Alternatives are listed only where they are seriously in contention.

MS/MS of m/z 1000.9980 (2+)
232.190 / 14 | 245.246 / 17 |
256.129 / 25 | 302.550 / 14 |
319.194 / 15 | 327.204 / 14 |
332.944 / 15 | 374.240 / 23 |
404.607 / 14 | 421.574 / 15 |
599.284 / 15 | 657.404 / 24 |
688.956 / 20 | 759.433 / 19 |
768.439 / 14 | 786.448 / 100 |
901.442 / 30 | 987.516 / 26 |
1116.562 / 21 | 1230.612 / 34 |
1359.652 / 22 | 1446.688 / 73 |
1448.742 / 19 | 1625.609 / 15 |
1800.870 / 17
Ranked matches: {"TVPGTVSENEGSNLVAVGDR": "probable"}
Elemental formula: C82H137N25O33; Error: +0.2 ppm; Bond coverage: 6 of 19; Protein: Small ribosomal subunit biogenesis GTPase RsgA (rsgA, Q8KC52); Residues: 31-50; Organism: Chlorobaculum tepidum; Neutral mass: 1999.981 Da; Stretches of unproven order: T1-V2, P3-V6, G11-R20
What each peak is: 256.129 [int(PGT)], 327.204 [int(NLV)], 987.516 [y10], 1116.562 [y11], 1230.612 [y12], 1359.652 [y13], 1446.688 [y14], 1800.870 [y18]

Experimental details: The material is from Chlorobaculum tepidum TLS. The sample: material: extracellular sulfur globules; time: 40 hours post incubation. The digesting enzyme was trypsin. For these spectra the fragmentation method was HCD.